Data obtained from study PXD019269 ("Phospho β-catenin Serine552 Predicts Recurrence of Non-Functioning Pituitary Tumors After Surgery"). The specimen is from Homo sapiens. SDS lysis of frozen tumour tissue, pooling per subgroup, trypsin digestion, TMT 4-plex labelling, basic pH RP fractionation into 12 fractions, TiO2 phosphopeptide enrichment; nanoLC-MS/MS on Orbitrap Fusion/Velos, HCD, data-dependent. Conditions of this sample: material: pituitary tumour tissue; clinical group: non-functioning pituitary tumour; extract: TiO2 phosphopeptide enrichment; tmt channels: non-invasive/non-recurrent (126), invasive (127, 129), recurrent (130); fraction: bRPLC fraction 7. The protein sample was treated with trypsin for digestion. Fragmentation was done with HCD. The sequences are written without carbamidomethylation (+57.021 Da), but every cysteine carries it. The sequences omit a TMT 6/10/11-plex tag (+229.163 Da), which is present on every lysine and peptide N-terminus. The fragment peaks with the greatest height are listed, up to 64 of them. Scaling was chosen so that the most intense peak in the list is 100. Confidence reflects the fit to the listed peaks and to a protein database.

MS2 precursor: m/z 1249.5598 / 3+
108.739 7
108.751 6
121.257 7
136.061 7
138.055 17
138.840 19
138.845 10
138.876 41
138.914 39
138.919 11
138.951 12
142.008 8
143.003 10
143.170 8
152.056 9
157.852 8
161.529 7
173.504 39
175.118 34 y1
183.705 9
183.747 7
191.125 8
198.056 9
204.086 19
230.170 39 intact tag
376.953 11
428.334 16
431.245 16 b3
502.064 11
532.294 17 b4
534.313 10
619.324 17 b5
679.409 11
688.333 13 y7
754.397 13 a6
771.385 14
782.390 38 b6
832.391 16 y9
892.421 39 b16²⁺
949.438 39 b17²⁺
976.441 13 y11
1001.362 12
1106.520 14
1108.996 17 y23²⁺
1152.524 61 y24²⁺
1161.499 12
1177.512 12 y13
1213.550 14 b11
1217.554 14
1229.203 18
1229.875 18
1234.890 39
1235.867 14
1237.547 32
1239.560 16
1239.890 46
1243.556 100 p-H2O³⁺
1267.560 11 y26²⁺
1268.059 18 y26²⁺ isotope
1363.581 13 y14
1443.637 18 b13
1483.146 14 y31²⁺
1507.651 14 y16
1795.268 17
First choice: GGSTSYGTGSETESPRNPSSAGSWNSGSSGPGSTGNR [0.90]
Modifications: only the fixed ones
Formula: C147[13C]4H233N48[15N]O63
Monoisotopic mass: 3745.6639 Da
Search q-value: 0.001
Organism: Homo sapiens